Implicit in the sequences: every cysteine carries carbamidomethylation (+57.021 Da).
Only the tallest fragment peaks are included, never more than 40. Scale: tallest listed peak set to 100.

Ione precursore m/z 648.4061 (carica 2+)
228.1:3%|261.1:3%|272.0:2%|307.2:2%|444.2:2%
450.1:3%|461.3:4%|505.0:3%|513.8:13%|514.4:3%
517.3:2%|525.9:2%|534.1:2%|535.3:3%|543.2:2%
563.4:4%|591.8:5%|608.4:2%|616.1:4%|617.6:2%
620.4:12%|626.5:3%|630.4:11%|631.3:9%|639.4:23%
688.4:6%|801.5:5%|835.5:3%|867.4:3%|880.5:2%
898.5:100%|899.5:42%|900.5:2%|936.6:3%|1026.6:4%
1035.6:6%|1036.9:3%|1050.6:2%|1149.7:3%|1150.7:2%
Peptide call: LGVKPLGGITVGGK [near certain]
Modifications: none | Theoretical neutral mass: 1294.7973 Da | Share of listed intensity explained: 76% | Bonds covered: 10 of 13 | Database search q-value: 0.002 | Measured neutral mass: 1294.798 Da | Specificity: one end was not made by the enzyme | Order taken from the database: L1-G2, G8-I9
Peak assignments: {"y3": 261.1, "y5": 461.3, "y7": 631.3, "y8": 688.4, "y9": 801.5, "y10": 898.5, "y11": 1026.6, "y11^2": 513.8, "y12^2": 563.4, "b6": 608.4, "b9": 835.5, "b10": 936.6, "b11": 1035.6, "b13": 1149.7, "y5-NH3": 444.2, "y10-H2O": 880.5, "prec-H2O^2": 639.4, "y10 M+1": 899.5, "b13 M+1": 1150.7}

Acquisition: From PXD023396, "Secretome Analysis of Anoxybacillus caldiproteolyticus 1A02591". Organism(s): Thermaerobacillus caldiproteolyticus. Sample conditions: strain: 1A02591; material: culture supernatant (secretome); medium: casein medium (0.3% casein, 0.2% yeast extract, artificial seawater, pH 7.5); time: 12 h growth at 55°C; extract: TCA/acetone precipitated proteins, trypsin digest; genome: JAEILW000000000. The protease here was trypsin. Fragmentation was carried out by CID, with LTQ Orbitrap Elite as the instrument. Fragments were measured at unit resolution, so match them within 0.5 m/z.